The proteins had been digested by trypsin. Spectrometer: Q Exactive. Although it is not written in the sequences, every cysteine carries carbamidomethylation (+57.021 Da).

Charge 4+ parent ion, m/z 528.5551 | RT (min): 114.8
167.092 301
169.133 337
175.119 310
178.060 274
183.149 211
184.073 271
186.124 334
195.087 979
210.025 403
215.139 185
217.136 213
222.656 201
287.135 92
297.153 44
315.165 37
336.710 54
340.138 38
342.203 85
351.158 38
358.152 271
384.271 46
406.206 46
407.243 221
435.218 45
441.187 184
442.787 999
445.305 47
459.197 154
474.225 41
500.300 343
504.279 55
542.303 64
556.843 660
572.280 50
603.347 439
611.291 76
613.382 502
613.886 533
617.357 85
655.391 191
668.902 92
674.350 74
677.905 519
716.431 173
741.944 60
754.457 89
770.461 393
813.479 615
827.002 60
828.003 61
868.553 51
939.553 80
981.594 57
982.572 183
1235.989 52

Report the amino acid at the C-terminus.
That is arginine (R).

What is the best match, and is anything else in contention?
GHYTIGKEIIDLVLDRIR (0.99)

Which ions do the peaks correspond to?
442.787: y7++ | 195.087: b2 | 556.843: y9++ | 613.886: y10++ M+1 | 677.905: y11++ | 613.382: y10++ | 770.461: y13++ | 500.300: y8++ | 186.124: internal GK | 175.119: y1 | 167.092: a2 | 358.152: b3 | 222.656: y3++ | 655.391: y5-NH3 | 215.139: internal TI | 441.187: b4-H2O | 982.572: y8-NH3 | 459.197: b4 | 668.902: y11-H2O++ | 754.457: y6-NH3 | 342.203: internal IID | 611.291: b6-H2O | 542.303: y4-NH3 | 741.944: y12++ | 827.002: y14++ | 981.594: y8-H2O | 336.710: y5++ | 572.280: b5 | 297.153: internal GKE-H2O | 340.138: b3-H2O | 315.165: internal GKE

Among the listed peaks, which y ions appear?
y1, y3, y5, y7, y8, y9, y10, y11, y12, y13 and y14.

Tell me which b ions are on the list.
b2, b3, b4 and b5.

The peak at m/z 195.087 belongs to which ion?
m/z: 195.087 | Ion: b2 | Description: the first 2 residues (GH), charge 1+